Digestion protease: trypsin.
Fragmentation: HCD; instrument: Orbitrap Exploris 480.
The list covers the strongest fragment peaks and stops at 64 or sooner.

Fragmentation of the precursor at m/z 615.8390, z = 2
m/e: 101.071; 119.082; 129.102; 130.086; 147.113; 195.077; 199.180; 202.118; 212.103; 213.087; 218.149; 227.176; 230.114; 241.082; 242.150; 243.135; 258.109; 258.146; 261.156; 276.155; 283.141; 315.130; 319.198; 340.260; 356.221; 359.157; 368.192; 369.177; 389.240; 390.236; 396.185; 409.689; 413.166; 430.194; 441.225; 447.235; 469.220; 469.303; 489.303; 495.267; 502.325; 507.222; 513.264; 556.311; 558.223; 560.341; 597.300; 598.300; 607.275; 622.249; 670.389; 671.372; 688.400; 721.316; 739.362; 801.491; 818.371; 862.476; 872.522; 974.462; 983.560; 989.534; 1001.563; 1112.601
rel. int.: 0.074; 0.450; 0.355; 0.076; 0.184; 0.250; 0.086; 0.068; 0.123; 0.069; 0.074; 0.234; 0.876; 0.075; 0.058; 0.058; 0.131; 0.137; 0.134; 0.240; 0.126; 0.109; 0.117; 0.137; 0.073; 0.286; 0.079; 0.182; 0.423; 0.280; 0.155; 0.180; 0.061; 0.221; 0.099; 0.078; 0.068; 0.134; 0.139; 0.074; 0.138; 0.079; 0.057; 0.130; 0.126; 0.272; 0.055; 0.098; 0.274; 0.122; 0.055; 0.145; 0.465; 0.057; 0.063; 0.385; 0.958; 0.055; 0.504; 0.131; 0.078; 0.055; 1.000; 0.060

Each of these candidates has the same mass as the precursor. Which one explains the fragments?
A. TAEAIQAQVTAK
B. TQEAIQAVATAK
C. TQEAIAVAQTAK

Option B: TQEAIQAVATAK. The counts of b and y ions that match are 3 for A, 13 for B and 10 for C.

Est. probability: 0.99
Marked peaks: 147.113 = y(1), 218.149 = y(2), 319.198 = y(3), 390.236 = y(4), 489.303 = y(5), 560.341 = y(6), 688.400 = y(7), 801.491 = y(8), 872.522 = y(9), 1001.563 = y(10), 230.114 = b(2), 359.157 = b(3), 430.194 = b(4), 129.102 = y(1)-H2O, 130.086 = y(1)-NH3, 670.389 = y(7)-H2O, 671.372 = y(7)-NH3, 983.560 = y(10)-H2O, 1112.601 = y(11)-NH3, 556.311 = y(11)-H2O++, 212.103 = b(2)-H2O, 213.087 = b(2)-NH3, 413.166 = b(4)-NH3, 202.118 = a(2), 242.150 = internal IQ, 101.071 = imm Q
Likely interfering peptide: QEGVPVDMDNK (2+), giving 258.109 = b(2), 261.156 = y(2), 315.130 = b(3), 507.222 = y(4), 622.249 = y(5), 721.316 = y(6), 818.371 = y(7), 974.462 = y(9)